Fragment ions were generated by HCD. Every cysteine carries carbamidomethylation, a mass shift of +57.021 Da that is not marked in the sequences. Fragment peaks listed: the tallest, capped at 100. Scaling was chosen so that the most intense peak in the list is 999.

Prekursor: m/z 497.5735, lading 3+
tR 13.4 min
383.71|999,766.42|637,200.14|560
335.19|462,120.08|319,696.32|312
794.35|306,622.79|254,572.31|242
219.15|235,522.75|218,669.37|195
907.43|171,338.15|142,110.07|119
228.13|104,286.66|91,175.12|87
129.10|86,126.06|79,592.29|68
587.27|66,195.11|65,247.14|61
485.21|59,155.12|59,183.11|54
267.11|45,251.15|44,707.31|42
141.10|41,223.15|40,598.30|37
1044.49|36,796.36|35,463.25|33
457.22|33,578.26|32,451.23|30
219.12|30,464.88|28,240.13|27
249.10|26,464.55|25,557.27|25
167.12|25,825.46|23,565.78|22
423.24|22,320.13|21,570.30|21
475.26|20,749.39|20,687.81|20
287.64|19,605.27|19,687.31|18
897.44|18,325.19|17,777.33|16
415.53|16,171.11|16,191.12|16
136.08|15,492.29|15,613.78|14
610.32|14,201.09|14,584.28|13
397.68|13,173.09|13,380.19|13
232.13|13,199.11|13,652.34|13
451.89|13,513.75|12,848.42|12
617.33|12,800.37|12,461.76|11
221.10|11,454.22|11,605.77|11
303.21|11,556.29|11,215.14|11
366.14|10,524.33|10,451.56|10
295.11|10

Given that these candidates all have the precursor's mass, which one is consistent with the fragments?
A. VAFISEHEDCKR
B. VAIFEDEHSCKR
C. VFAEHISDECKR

It is C, VFAEHISDECKR. Counting the matched b and y ions gives 10 for A, 6 for B and 17 for C.

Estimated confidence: confident, 99%
Matched peaks:
* 110.07 = immonium H
* 120.08 = immonium F
* 175.12 = y1
* 219.15 = a2
* 232.13 = y3(2+)
* 247.14 = b2
* 287.64 = y4-18(2+)
* 303.21 = y2
* 320.13 = int(AEH-18)
* 338.15 = int(AEH)
* 380.19 = int(EHI)
* 397.68 = y6(2+)
* 415.53 = y10(3+)
* 451.23 = int(AEHI)
* 454.22 = y7(2+)
* 463.25 = y3
* 464.55 = y11(3+)
* 464.88 = y11(3+) M+1
* 485.21 = int(FAEH)
* 513.75 = y8-18(2+)
* 522.75 = y8(2+)
* 556.29 = a5
* 578.26 = y9-18(2+)
* 584.28 = b5
* 587.27 = y9(2+)
* 592.29 = y4
* 613.78 = y10-18(2+)
* 622.79 = y10(2+)
* 687.31 = y11-18(2+)
* 687.81 = y11-17(2+)
* 696.32 = y11(2+)
* 707.31 = y5
* 777.33 = y6-17
* 794.35 = y6
* 907.43 = y7
* 1044.49 = y8